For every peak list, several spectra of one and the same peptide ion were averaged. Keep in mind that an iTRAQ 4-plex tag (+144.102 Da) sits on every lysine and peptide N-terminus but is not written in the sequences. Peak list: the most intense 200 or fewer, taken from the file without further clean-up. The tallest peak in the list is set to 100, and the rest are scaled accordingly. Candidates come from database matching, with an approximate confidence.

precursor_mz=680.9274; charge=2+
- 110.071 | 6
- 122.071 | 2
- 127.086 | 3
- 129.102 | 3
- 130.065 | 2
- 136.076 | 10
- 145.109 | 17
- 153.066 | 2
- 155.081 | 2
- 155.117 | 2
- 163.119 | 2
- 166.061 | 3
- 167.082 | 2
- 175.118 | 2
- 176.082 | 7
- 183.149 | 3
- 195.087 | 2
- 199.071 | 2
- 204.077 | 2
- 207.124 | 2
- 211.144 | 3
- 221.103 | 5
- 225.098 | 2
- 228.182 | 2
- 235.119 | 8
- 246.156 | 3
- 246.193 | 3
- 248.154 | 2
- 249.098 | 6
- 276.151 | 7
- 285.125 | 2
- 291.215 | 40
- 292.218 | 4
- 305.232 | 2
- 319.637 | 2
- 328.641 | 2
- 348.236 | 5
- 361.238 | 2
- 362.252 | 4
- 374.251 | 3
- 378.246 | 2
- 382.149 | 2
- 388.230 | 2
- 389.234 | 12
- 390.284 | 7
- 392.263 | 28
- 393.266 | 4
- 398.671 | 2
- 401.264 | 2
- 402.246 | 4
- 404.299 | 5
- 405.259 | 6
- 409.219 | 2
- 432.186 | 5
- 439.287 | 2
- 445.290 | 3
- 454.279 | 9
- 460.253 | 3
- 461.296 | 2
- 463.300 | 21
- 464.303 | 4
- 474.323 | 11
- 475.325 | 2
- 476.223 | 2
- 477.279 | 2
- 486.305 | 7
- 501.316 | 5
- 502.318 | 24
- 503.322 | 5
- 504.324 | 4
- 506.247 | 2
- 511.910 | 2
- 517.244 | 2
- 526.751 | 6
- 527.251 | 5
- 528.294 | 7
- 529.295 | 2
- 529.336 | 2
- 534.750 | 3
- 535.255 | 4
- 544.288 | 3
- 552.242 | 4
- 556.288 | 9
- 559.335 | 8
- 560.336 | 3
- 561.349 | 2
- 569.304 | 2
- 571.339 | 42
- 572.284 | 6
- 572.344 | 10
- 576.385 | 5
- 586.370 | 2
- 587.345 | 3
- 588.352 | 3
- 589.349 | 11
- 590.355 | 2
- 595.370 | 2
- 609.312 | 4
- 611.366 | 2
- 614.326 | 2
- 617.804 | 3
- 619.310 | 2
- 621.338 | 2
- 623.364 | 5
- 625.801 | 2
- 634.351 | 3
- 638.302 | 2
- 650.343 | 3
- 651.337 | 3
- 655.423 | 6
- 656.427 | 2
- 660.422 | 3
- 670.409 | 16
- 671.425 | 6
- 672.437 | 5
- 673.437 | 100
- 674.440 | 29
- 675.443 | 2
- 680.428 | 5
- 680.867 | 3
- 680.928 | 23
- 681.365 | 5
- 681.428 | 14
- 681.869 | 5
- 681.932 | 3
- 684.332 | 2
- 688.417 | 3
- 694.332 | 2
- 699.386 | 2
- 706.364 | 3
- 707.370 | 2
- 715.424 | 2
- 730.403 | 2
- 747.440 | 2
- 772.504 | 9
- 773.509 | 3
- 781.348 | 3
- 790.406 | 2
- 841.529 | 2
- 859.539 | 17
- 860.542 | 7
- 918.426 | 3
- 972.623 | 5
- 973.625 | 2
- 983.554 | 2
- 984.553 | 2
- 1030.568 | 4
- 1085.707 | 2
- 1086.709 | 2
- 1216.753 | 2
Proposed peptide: MLISVPLATK
How sure: 99%
Modified residues: only the fixed ones | Cleavages seen: 9 of 9 | Residues whose order the peaks leave open: none
Explained peaks: 145.11 [tag ion]; 183.15 [internal PL-CO]; 211.14 [internal PL]; 248.15 [a(1)]; 276.15 [b(1)]; 291.22 [y(1)]; 292.22 [y(1) 13C]; 361.24 [a(2)]; 374.25 [y(2)-H2O]; 378.25 [y(6)-NH3 2+]; 389.23 [b(2)]; 392.26 [y(2)]; 393.27 [y(2) 13C]; 445.29 [y(3)-H2O]; 463.30 [y(3)]; 464.30 [y(3) 13C]; 474.32 [a(3)]; 475.33 [a(3) 13C]; 502.32 [b(3)]; 503.32 [b(3) 13C]; 561.35 [a(4)]; 571.34 [b(4)-H2O]; 572.34 [b(4)-H2O 13C]; 576.39 [y(4)]; 589.35 [b(4)]; 590.36 [b(4) 13C]; 655.42 [y(5)-H2O]; 656.43 [y(5)-H2O 13C]; 660.42 [a(5)]; 670.41 [b(5)-H2O]; 673.44 [y(5)]; 674.44 [y(5) 13C]; 675.44 [y(5) 13C2]; 680.93 [precursor 2+]; 681.43 [precursor 2+ 13C]; 681.93 [precursor 2+ 13C2]; 688.42 [b(5)]; 772.50 [y(6)]; 773.51 [y(6) 13C]; 841.53 [y(7)-H2O]; 859.54 [y(7)]; 860.54 [y(7) 13C]; 972.62 [y(8)]; 973.63 [y(8) 13C]; 1085.71 [y(9)]; 1086.71 [y(9) 13C]

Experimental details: Organism of origin: Plasmodium falciparum. Ion dissociation was performed by HCD.